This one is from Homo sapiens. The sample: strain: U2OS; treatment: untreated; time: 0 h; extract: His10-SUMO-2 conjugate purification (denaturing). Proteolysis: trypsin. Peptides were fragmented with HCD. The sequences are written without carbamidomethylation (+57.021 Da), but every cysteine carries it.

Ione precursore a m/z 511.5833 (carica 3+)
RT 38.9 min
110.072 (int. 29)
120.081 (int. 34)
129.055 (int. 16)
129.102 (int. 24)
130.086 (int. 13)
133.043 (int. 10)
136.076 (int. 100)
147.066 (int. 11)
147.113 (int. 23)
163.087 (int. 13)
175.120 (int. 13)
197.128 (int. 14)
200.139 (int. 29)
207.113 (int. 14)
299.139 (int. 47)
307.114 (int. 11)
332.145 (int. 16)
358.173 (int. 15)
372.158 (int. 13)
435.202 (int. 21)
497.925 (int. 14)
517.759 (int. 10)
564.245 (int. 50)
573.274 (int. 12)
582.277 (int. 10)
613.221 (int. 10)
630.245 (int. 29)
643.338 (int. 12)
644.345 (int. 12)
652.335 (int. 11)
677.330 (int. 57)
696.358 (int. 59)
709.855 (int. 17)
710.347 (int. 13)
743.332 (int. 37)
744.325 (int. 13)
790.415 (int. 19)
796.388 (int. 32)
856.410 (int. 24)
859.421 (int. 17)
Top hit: NDDREILLECQK
Reliability: almost certain, 99%
Modifications: only the fixed ones; Theoretical neutral mass: 1531.7301 Da; Precursor mass error: -1.3 ppm; Share of listed intensity explained: 40%; Cleavages seen: 8 of 11; Residues the ladder does not order: D3-E5, C10-Q11
Matched peaks:
* 129.10 = y1-H2O
* 130.09 = y1-NH3
* 133.04 = imm. C(cam)
* 147.11 = y1
* 307.11 = b5-NH3 2+
* 435.20 = y3
* 564.25 = y4
* 613.22 = b5-NH3
* 630.25 = b5
* 643.34 = y10-H2O 2+
* 652.34 = y10 2+
* 677.33 = y5
* 709.86 = y11 2+
* 743.33 = b6
* 790.42 = y6
* 856.41 = b7